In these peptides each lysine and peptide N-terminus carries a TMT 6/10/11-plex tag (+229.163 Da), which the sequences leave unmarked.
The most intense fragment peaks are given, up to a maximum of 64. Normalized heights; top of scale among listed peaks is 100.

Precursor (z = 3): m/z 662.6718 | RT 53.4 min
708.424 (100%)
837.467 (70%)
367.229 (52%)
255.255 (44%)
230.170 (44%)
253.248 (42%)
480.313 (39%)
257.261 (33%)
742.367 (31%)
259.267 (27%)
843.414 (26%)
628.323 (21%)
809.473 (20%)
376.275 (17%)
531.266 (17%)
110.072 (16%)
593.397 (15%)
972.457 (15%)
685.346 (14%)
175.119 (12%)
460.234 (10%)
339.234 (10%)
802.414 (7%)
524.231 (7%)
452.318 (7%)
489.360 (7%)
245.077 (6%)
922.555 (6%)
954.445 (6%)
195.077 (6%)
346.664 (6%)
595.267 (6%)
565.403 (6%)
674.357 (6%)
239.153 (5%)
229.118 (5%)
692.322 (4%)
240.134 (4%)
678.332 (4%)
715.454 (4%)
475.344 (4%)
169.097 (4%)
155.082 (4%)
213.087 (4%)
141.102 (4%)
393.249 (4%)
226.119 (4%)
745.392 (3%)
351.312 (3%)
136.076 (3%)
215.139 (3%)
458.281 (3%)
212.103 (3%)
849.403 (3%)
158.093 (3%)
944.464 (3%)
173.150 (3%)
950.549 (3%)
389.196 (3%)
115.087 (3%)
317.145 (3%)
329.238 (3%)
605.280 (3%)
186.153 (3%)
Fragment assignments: y1 = 175.12, y4 = 524.23, y5 = 595.27, y6 = 692.32, y6^2 = 346.66, b1 = 367.23, b2 = 480.31, b3 = 593.40, b4 = 708.42, b5 = 837.47, b6 = 950.55, y1-NH3 = 158.09, y3-CH4SO = 389.20, y4-CH4SO = 460.23, y5-CH4SO = 531.27, y6-CH4SO = 628.32, y7-CH4SO = 685.35, y8-CH4SO = 742.37, y9-CH4SO = 843.41, y10-CH4SO = 972.46, a1 = 339.23, a2 = 452.32, a3 = 565.40, a5 = 809.47, a6 = 922.56, PA-CO internal = 141.10, GP internal = 155.08, PA internal = 169.10, GGP internal = 212.10, GPA internal = 226.12, LD internal = 229.12, PAA internal = 240.13, DE internal = 245.08, Imm-H = 110.07, intact tag = 230.17
Hits:
  HILDEIETGGPAAMM(+15.99)R: weak
  HILDEIETGGPAAM(+15.99)MR: weak
Protein match: STI1/HOP DP domain-containing protein (KIW84_056463, A0A9D4X3A9); Residues: 165-180; Taxon: Pisum sativum; Measured neutral mass: 1984.994 Da

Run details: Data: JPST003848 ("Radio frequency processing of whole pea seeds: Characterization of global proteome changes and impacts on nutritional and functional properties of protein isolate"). This sample is of Lathyrus oleraceus subsp. oleraceus origin. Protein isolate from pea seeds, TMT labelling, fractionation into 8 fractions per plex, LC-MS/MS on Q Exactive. The sample: material: seed protein isolate. Proteins were digested with trypsin. Mass spectrometer used: Q Exactive.